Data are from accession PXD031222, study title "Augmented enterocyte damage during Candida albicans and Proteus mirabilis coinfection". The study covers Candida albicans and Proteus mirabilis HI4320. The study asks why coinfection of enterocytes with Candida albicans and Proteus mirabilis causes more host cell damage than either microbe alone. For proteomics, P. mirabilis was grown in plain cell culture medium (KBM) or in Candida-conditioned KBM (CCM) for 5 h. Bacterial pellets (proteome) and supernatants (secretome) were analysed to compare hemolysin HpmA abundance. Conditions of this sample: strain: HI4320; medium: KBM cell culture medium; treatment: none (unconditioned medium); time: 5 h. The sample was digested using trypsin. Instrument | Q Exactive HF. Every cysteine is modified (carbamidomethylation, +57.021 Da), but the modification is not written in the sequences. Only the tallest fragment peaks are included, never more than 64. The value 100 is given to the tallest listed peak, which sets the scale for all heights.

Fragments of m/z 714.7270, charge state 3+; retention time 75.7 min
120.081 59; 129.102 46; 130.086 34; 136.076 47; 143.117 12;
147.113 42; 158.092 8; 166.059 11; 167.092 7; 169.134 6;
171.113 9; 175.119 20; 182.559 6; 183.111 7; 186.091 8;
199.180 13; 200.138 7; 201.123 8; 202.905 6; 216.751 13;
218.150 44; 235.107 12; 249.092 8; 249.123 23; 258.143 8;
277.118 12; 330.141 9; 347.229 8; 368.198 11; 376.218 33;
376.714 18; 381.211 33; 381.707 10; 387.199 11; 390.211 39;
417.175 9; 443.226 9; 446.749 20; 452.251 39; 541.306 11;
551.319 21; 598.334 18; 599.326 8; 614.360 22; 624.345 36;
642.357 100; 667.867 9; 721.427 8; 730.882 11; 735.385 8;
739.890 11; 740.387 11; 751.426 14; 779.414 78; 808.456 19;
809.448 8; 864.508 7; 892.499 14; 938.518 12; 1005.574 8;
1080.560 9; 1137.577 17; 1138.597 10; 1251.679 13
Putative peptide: RPSISTHLLGSNASGIVAYAK
Conf.: very strong, 99%
PTMs: none | Chemical formula: C94H156N28O29 | Calculated mass: 2141.1593 Da | Precursor mass error: -0.1 ppm | Cleavages seen: 14 of 20 | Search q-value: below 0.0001 | Taxon: Proteus mirabilis
Fragment annotation: 129.10 y1-H2O; 130.09 y1-NH3; 136.08 imm. Y; 143.12 LG-CO internal; 147.11 y1; 171.11 LG internal; 200.14 y2-H2O; 201.12 y2-NH3; 218.15 y2; 235.11 AY internal; 258.14 LGS internal; 330.14 GSNA internal; 381.21 y3; 390.21 b7++; 446.75 b8++; 452.25 y4; 541.31 b5; 551.32 y5; 614.36 a6; 624.35 b6-H2O; 642.36 b6; 667.87 b13++; 721.43 y7; 730.88 b15-H2O++; 739.89 b15++; 740.39 b15++ 13C; 779.41 b7; 808.46 y8; 864.51 a8; 892.50 b8; 1005.57 b9; 1080.56 y11; 1137.58 y12